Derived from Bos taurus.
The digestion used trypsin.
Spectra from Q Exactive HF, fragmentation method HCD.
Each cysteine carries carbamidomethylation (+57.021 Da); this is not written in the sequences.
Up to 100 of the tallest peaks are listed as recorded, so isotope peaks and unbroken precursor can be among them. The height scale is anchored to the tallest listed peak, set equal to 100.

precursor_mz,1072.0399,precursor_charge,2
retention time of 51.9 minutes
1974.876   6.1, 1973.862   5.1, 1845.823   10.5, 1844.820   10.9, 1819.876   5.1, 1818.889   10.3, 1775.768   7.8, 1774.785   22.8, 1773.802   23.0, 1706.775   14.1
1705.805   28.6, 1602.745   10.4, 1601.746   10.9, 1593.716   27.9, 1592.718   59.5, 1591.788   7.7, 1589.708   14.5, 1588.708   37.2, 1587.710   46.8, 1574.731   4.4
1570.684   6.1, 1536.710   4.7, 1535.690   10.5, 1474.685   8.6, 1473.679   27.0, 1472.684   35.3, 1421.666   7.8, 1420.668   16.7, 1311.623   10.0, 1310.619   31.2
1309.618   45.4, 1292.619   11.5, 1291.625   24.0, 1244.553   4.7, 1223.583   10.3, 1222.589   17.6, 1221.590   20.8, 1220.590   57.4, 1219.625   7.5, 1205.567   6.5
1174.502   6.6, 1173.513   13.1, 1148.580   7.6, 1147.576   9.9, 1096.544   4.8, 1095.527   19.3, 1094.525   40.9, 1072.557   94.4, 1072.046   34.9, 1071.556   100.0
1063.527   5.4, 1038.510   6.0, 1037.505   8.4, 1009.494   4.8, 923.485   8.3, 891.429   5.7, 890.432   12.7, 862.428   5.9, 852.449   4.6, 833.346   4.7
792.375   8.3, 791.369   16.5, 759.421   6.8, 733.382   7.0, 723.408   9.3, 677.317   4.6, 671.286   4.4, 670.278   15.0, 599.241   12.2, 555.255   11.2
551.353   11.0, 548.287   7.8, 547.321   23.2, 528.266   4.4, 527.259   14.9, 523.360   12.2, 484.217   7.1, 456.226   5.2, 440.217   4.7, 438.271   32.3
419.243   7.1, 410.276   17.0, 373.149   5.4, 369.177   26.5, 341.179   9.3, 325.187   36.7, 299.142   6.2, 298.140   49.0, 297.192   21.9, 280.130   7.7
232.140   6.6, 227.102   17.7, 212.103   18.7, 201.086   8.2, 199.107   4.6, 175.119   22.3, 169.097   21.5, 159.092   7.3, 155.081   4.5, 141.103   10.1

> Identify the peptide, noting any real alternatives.
PGGLLLGDEAPNFEAN[Deamidated]TTIGR - 0.98

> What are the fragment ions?
175.119 y1 | 232.140 y2 | 547.321 y5 | 733.382 y7 | 862.428 y8 | 1009.494 y9 | 1220.590 y11 | 1291.625 y12 | 1420.668 y13 | 1535.690 y14 | 1592.718 y15 | 1705.805 y16 | 1818.889 y17 | 155.081 b2 | 212.103 b3 | 325.187 b4 | 438.271 b5 | 551.353 b6 | 723.408 b8 | 852.449 b9 | 923.485 b10 | 297.192 a4 | 410.276 a5 | 523.360 a6 | 280.130 int EAP-18 | 298.140 int EAP | 299.142 int EAP iso1 | 1221.590 y11 iso1 | 1222.589 y11 iso2 | 1223.583 y11 iso3 | 1292.619 y12 iso1 | 1421.666 y13 iso1 | 1593.716 y15 iso1

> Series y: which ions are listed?
y1, y2, y5, y7, y8, y9, y11, y12, y13, y14, y15, y16 and y17.

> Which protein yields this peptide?
Peroxiredoxin-6 (PRDX6, O77834), residues 2 to 22.